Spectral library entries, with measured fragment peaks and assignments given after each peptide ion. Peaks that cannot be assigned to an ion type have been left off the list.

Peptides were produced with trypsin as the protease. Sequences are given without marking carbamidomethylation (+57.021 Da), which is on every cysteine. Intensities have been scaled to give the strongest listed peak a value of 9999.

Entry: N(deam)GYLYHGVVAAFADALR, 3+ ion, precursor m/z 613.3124
120.081 (9999) <F immonium>
136.075 (6168) <Y immonium>
692.372 (5294) <y6>
545.303 (3905) <y5>
359.239 (3783) <y3>
175.118 (3272) <y1>
763.406 (3269) <y7>
474.266 (3131) <y4>
834.444 (3067) <y8>
905.409 (2442) <b8>
110.071 (1418) <H immonium>
1075.519 (1305) <b10>
288.202 (1201) <y2>
1004.478 (1190) <b9>
219.112 (1005) <int AF>
191.117 (1003) <int AF-CO>
171.112 (691) <int VA>
Probability: 0.95

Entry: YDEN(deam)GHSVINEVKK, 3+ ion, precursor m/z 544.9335
136.076 (9999) <Y immonium>
129.102 (3742) <y1-H2O>
735.364 (1605) <y13++>
251.102 (1537) <a2>
275.207 (1266) <y2>
668.845 (1230) <y12-H2O++>
916.543 (1229) <y8>
147.113 (1225) <y1>
279.097 (1106) <b2>
613.328 (976) <y11++>
555.816 (829) <y10++>
130.086 (710) <y1-NH3>
527.303 (660) <y9++>
730.445 (644) <y6>
829.513 (628) <y7>
677.850 (627) <y12++>
110.071 (590) <H immonium>
617.359 (569) <y5>
726.857 (501) <y13-NH3++>
604.324 (442) <y11-H2O++>
374.275 (428) <y3>
726.359 (414) <y13-H2O++>
195.088 (335) <int GH>
228.170 (331) <int VK>
217.082 (293) <int DE-CO>
102.055 (285) <E immonium>
257.197 (262) <y2-H2O>
357.176 (251) <int INE>
245.077 (248) <int DE>
Probability: 0.99

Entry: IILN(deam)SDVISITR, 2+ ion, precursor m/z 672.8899
199.180 (9999) <a2>
1005.520 (9262) <y9>
1118.604 (8900) <y10>
227.175 (5829) <b2>
890.492 (3471) <y8>
688.433 (2279) <y6>
175.119 (2132) <y1>
589.365 (2077) <y5>
803.461 (1705) <y7>
476.283 (1460) <y4>
201.123 (1382) <int IS>
215.139 (1316) <int IT>
197.128 (987) <int IT-H2O>
229.118 (910) <int LN(deam)>
1100.591 (848) <y10-H2O>
187.144 (769) <int IT-CO>
173.128 (598) <int IS-CO>
1231.684 (583) <y11>
183.113 (559) <int IS-H2O>
276.167 (500) <y2>
559.806 (489) <y10++>
213.159 (475) <int VI>
Probability: 0.99